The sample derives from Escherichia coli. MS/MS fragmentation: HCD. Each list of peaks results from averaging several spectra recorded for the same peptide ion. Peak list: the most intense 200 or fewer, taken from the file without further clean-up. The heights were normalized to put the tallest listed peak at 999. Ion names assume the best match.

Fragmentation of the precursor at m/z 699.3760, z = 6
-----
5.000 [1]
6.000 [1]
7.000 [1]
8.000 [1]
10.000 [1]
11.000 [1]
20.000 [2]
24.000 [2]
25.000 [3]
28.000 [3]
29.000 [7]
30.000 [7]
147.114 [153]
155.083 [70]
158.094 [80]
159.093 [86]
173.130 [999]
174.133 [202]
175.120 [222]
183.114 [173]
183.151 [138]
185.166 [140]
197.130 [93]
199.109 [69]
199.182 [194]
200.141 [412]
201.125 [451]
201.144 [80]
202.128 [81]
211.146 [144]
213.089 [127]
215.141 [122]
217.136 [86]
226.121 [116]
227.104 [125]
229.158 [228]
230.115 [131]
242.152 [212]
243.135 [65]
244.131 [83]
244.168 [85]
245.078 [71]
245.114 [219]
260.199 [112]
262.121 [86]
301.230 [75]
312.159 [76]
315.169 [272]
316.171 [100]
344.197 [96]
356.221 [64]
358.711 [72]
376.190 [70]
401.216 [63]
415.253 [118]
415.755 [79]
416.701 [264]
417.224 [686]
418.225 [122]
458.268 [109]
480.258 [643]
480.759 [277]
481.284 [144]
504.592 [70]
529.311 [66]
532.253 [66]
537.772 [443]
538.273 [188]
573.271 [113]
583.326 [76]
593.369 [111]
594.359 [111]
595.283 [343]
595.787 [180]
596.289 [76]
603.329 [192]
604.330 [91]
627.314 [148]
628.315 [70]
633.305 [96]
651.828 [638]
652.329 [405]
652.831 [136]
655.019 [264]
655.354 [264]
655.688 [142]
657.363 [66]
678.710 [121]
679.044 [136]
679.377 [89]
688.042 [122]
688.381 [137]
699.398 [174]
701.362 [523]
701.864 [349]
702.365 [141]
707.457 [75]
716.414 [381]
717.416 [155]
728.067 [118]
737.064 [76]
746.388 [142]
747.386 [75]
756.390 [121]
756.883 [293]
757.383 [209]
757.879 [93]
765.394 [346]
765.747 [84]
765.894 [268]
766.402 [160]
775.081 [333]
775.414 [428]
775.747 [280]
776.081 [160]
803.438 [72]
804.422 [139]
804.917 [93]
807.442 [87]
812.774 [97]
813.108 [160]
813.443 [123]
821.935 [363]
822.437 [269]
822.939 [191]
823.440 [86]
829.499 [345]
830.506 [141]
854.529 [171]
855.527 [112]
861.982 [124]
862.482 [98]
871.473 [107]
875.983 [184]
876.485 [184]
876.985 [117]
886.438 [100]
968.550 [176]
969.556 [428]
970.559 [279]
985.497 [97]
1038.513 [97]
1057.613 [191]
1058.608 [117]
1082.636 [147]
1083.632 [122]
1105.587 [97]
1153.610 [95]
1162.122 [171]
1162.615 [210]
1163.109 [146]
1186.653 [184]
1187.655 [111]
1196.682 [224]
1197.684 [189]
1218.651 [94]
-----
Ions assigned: 417.22 = b3 | 480.26 = y9++ | 651.83 = y12++ | 701.36 = y13++ | 537.77 = y10++ | 775.41 = b20+++ isotope | 200.14 = int(KA) | 652.33 = y12++ isotope | 716.41 = b6 | 821.94 = y15++ | 701.86 = y13++ isotope | 765.39 = y14++ | 829.50 = b7 | 595.28 = y11++ | 775.08 = b20+++ | 756.88 = y14-NH3++ | 775.75 = b20+++ 2nd isotope | 480.76 = y9++ isotope | 822.44 = y15++ isotope | 765.89 = y14++ isotope | 655.02 = b17+++ | 655.35 = b17+++ isotope | 175.12 = y1 | 242.15 = int(LQ) | 1162.62 = b20++ isotope | 757.38 = y14-NH3++ isotope | 603.33 = b5 | 1057.61 = b9 | 822.94 = y15++ 2nd isotope | 538.27 = y10++ isotope | 875.98 = b15++ | 1186.65 = b10 | 876.49 = b15++ isotope | 595.79 = y11++ isotope | 1162.12 = b20++ | 776.08 = b20+++ 3rd isotope | 766.40 = y14++ 2nd isotope | 813.11 = b21+++ isotope | 717.42 = b6 isotope | 1163.11 = b20++ 2nd isotope | 746.39 = y7 | 655.69 = b17+++ 2nd isotope | 830.51 = b7 isotope | 702.37 = y13++ 2nd isotope | 688.38 = b18+++ isotope | 652.83 = y12++ 2nd isotope | 213.09 = int(PD) | 813.44 = b21+++ 2nd isotope | 688.04 = b18+++ | 418.23 = b3 isotope | 215.14 = int(LT) | 756.39 = y14-H2O++ | 415.25 = b7++ | 1058.61 = b9 isotope | 876.99 = b15++ 2nd isotope | 573.27 = int(PDVFN) | 1187.66 = b10 isotope | 812.77 = b21+++ | 633.31 = y6 | 1153.61 = b20-NH3++ | 1218.65 = b21++ | 757.88 = y14-NH3++ 2nd isotope | 197.13 = int(LT-H2O) | 604.33 = b5 isotope | 823.44 = y15++ 3rd isotope | 262.12 = int(FN) | 201.14 = int(KA) isotope | 158.09 = y1-NH3 | 415.76 = b7++ isotope | 596.29 = y11++ 2nd isotope | 312.16 = int(PDV) | 737.06 = b19+++ | 747.39 = y7 isotope | 358.71 = b6++ | 245.08 = int(DE) | 529.31 = b9++ | 532.25 = y5
Peptide: RPYSVILLDEVEKAHPDVFNILLQVLDDGRLTDGQGR [0.99]
Chemical formula: C186H300N52O58 | Calculated monoisotopic mass: 4190.2124 Da | Matched intensity: 61% | Organism: Escherichia coli | Stretches of unproven order: R1-Y3, S4-V5, L8-D9, V11-H15, P16-D17, G29-R30, D33-G36